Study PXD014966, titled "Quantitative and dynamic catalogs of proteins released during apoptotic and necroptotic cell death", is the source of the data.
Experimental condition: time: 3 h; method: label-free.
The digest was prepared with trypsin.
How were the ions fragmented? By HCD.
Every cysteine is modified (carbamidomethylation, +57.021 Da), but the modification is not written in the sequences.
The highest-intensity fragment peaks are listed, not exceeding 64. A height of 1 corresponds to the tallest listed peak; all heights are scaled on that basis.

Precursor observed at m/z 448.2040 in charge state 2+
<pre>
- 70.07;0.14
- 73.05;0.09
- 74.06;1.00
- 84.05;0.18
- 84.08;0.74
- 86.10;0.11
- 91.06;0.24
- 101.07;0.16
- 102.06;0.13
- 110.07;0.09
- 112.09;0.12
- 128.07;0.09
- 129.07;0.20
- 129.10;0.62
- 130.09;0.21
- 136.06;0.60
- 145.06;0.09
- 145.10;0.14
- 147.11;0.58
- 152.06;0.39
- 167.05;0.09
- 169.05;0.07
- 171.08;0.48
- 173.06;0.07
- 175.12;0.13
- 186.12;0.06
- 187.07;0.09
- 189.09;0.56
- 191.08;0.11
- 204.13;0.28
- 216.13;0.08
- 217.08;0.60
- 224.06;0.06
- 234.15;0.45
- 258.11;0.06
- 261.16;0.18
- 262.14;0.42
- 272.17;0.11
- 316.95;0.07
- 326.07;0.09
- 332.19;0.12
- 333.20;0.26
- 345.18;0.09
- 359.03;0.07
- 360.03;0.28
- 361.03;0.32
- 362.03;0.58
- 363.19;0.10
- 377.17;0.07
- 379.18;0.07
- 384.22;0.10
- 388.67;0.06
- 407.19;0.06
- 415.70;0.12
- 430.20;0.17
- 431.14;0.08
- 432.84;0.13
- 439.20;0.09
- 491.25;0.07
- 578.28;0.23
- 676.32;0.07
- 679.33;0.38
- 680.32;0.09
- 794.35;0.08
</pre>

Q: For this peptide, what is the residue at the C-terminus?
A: Residue: lysine (K).

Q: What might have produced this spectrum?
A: TDTSQESK, very high

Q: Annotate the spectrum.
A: 74.06 a1, 84.05 immonium E-H2O, 84.08 immonium K-NH3, 101.07 immonium Q, 102.06 immonium E, 129.10 y1-H2O, 130.09 y1-NH3, 147.11 y1, 189.09 a2, 216.13 y2-H2O, 217.08 b2, 234.15 y2, 345.18 y3-H2O, 363.19 y3, 388.67 y7-H2O^2, 439.20 precursor-H2O^2, 491.25 y4, 578.28 y5, 679.33 y6, 794.35 y7

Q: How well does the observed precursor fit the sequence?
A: Theoretical m/z 448.2038; mass error +0.4 ppm.